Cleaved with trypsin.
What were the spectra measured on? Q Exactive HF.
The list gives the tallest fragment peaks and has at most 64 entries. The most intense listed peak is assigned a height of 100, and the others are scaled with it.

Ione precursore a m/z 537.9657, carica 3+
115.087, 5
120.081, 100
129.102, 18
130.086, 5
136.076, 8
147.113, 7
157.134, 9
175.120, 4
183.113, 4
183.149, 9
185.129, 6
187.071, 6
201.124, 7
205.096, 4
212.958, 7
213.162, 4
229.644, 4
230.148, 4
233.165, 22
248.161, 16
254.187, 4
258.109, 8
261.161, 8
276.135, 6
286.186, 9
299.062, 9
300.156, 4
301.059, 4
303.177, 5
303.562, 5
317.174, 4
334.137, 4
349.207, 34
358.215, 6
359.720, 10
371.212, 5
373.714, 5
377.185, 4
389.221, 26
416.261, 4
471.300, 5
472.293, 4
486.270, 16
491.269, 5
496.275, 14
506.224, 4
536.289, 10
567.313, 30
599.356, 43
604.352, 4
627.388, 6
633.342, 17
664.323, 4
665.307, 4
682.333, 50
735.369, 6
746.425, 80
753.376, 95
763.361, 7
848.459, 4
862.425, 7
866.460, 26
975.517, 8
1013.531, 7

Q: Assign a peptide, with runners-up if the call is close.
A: M(ox)KLPIFIADAFTTK
Reliability: 99%

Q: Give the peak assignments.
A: [(120.081, "Imm-F"), (129.102, "y1-H2O+"), (130.086, "y1-NH3+"), (147.113, "y1+"), (157.134, "IA-CO internal"), (185.129, "IA internal"), (187.071, "AD internal"), (230.148, "y2-H2O+"), (233.165, "IF-CO internal"), (248.161, "y2+"), (258.109, "ADA internal"), (261.161, "IF internal"), (276.135, "b2+"), (300.156, "IAD internal"), (334.137, "DAF internal"), (349.207, "y3+"), (358.215, "PIF internal"), (371.212, "b3-H2O+"), (373.714, "b6++"), (389.221, "b3+"), (486.270, "b4+"), (496.275, "y4+"), (567.313, "y5+"), (599.356, "b5+"), (664.323, "y6-H2O+"), (665.307, "y6-NH3+"), (682.333, "y6+"), (735.369, "y7-H2O+"), (746.425, "b6+"), (753.376, "y7+"), (848.459, "y8-H2O+"), (866.460, "y8+"), (1013.531, "y9+")]

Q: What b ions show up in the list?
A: b2, b3, b4, b5 and b6.

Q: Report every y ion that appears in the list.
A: y1, y2, y3, y4, y5, y6, y7, y8 and y9.